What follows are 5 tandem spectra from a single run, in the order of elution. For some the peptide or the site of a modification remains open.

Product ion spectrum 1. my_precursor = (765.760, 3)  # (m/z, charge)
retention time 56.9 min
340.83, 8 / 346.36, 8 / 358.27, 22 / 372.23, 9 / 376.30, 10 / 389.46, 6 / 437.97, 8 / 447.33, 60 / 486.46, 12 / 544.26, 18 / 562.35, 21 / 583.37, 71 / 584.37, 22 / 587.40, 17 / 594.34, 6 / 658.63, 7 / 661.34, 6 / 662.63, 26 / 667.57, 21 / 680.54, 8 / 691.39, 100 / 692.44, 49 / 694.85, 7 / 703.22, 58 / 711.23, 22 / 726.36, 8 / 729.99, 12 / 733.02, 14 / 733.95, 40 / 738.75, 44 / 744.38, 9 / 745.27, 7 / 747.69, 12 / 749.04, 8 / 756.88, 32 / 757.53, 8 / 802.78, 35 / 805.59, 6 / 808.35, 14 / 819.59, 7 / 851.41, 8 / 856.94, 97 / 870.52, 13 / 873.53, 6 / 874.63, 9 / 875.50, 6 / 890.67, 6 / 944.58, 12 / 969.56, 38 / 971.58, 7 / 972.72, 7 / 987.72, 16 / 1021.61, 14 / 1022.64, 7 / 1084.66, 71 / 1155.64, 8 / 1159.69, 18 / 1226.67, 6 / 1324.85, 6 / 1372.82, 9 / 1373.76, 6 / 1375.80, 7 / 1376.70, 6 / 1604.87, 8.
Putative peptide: (+229.16)-QPQPPPPPPPAAAQPPPGAPR picked at isotope +1 [98%]
Modified residues: a TMT 6/10/11-plex tag on the N-terminus
Matched intensity: 55%
Protein match: Striatin-interacting protein 1 (STRIP1, Q5VSL9)
Organism: Homo sapiens
Residues whose order the peaks leave open: P2-Q3, P9-A11, P16-R21
Explained peaks:
y6: 594.34
y7: 691.39
y7++: 346.36
y8: 819.59
y13: 1226.67
y14++: 662.63
y15++: 711.23
y17++: 808.35
y18++: 856.94
b1: 358.27
b3: 583.37
b4: 680.54
b6: 874.63
b6++: 437.97
b7: 971.58
b7++: 486.46
b11++: 667.57
b12++: 703.22
b13++: 738.75
b14++: 802.78
b15++: 851.41
y9-NH3: 873.53
y10-NH3: 944.58
b11-H2O++: 658.63
b3 isotope: 584.37
y7 isotope: 692.44
b6 isotope: 875.50

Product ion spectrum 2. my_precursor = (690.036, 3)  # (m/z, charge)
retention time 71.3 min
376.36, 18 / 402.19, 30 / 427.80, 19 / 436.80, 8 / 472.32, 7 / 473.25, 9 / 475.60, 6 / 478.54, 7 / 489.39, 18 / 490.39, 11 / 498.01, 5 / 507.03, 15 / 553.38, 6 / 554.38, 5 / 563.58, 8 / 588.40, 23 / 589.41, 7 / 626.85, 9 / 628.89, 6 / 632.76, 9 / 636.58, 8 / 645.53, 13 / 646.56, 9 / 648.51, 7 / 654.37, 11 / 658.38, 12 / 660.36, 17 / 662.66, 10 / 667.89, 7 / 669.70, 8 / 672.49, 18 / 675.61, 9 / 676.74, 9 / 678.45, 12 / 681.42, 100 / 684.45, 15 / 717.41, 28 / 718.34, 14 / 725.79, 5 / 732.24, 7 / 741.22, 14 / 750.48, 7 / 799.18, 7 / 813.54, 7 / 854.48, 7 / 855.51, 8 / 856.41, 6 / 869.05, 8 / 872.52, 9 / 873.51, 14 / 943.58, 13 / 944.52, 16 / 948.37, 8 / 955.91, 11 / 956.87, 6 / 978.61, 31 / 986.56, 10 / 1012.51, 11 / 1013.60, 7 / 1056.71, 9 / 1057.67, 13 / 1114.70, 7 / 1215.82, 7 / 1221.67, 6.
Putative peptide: (+229.16)-QLLC(+57.02)GAAIGTHEDD(-18.01)K(+229.16) [75%] or (+229.16)-QLLC(+57.02)GAAIGTHED(-18.01)DK(+229.16) [15%]
The peaks do not settle the modification site.
Protein match: Inosine-5'-monophosphate dehydrogenase 2 (IMPDH2, P12268)
Organism: Homo sapiens
Explained peaks, taking the likeliest candidate:
y1: 376.36
y2: 473.25
y3: 588.40
y4: 717.41
y5: 854.48
y5++: 427.80
y6++: 478.54
y7: 1012.51
y7++: 507.03
y8++: 563.58
b6: 872.52
b7: 943.58
b7++: 472.32
b8: 1056.71
b11++: 676.74
b12++: 741.22
b6-NH3: 855.51
precursor-H2O+++: 684.45
y3 isotope: 589.41
y4 isotope: 718.34
y7 isotope: 1013.60

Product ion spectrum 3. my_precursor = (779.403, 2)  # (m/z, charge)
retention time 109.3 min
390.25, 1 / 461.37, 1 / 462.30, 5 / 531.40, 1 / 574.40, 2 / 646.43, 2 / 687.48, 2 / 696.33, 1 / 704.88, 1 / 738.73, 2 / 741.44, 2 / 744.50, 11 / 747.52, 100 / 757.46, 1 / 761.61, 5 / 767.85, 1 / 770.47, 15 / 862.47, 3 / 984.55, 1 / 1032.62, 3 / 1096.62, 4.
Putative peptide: (+229.16)-C(+57.02)AIIM(+15.99)FDVTSR [90%]
Modified residues: a TMT 6/10/11-plex tag on the N-terminus, carbamidomethylation on C1 and oxidation on M5
Matched intensity: 18%
Protein match: GTP-binding nuclear protein Ran (RAN, P62826)
Organism: Homo sapiens
Residues whose order the peaks leave open: A2-I3, M5-D7, V8-R11
Explained peaks:
y4: 462.30
b1: 390.25
b3: 574.40
b4: 687.48
b7: 1096.62
precursor-H2O++: 770.47

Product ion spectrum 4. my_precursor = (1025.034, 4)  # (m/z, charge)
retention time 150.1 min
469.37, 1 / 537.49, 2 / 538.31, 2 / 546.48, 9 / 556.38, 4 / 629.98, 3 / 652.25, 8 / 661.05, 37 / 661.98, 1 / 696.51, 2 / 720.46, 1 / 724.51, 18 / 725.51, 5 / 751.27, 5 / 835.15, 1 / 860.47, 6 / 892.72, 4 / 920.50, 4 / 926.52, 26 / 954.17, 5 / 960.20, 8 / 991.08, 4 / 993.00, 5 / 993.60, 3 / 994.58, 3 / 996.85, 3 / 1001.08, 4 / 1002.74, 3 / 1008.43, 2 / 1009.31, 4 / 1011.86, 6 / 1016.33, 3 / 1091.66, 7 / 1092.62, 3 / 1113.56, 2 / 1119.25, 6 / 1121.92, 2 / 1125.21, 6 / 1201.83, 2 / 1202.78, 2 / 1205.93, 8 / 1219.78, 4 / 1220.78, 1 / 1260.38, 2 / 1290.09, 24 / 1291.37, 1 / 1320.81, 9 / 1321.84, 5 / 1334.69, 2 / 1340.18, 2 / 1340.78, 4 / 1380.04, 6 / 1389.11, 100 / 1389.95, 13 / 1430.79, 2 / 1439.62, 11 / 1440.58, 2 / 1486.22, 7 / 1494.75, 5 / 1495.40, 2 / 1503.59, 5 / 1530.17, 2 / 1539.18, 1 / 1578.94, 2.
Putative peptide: (+229.16)-APASPAPAQAQTPTPAPAPASSQAPLRPEDDILYQWR picked at isotope +1 [65%] or (+229.16)-APASPAPAQAQTPTPAPAPASSQ(+0.98)APLRPEDDILYQWR [25%]
Either deamidation, or the instrument picked a heavier isotope.
Protein match: Proline and serine-rich protein 3 (PROSER3, Q2NL68)
Organism: Homo sapiens
Explained peaks, taking the likeliest candidate:
y4: 652.25
y7: 993.60
y21++: 1205.93
y23++: 1290.09
y24++: 1340.18
y25++: 1389.11
y25+++: 926.52
y26++: 1439.62
y27++: 1503.59
b3: 469.37
b4: 556.38
b6: 724.51
b10++: 546.48
b11: 1219.78
b12: 1320.81
b12++: 661.05
b6 isotope: 725.51
b11 isotope: 1220.78
b12 isotope: 1321.84

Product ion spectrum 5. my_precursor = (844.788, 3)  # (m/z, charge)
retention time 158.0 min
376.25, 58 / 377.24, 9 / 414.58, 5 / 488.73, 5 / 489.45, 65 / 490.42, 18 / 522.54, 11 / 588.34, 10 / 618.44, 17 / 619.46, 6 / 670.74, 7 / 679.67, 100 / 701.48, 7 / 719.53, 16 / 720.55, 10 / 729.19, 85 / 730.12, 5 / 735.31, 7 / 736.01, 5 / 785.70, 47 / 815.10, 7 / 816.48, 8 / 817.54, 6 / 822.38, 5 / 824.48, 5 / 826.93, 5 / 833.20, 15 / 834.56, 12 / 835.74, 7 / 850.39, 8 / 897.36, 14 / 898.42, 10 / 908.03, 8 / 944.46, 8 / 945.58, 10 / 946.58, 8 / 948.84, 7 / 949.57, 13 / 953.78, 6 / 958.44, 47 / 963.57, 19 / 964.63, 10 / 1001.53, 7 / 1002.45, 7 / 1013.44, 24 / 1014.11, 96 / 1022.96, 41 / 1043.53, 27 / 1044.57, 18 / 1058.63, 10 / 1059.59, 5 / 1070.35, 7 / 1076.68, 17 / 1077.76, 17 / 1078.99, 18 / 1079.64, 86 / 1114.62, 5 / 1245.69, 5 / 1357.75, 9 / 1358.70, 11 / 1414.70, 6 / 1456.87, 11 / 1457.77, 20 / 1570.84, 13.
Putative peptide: (+229.16)-VEN(+0.98)QENVSNLVIEDTELK(+229.16) [60%] or (+229.16)-VENQEN(+0.98)VSNLVIEDTELK(+229.16) [20%] or (+229.16)-VENQ(+0.98)ENVSNLVIEDTELK(+229.16) [15%]
The peaks do not settle the modification site.
Protein match: Adenylyl cyclase-associated protein 1 (CAP1, Q01518)
Organism: Homo sapiens
Explained peaks, taking the likeliest candidate:
y1: 376.25
y2: 489.45
y3: 618.44
y4: 719.53
y5: 834.56
y6: 963.57
y7: 1076.68
y8++: 588.34
b6: 944.46
b7: 1043.53
b7++: 522.54
b10: 1357.75
b10++: 679.67
b11: 1456.87
b11++: 729.19
b12++: 785.70
b15++: 958.44
b16++: 1022.96
b17++: 1078.99
y5-H2O: 816.48
y6-H2O: 945.58
y7-H2O: 1058.63
y1 isotope: 377.24
y2 isotope: 490.42
y3 isotope: 619.46
y4 isotope: 720.55
y5 isotope: 835.74
y6 isotope: 964.63
b7 isotope: 1044.57

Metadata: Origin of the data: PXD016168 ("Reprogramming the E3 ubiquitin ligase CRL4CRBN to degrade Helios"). Derived from Homo sapiens. The sample: run type: fraction series; strain: Jurkat; material: cells; health: T-cell acute lymphoblastic leukemia cell line; time: 4 hours; tmt channels: vehicle (DMSO) x3, ALV1 1 µM, ALV2 1 µM; fraction: 10. Digestion: trypsin. Instrument: Orbitrap Fusion Lumos; fragmentation: CID. Expect fragment mass errors of up to 0.5 m/z.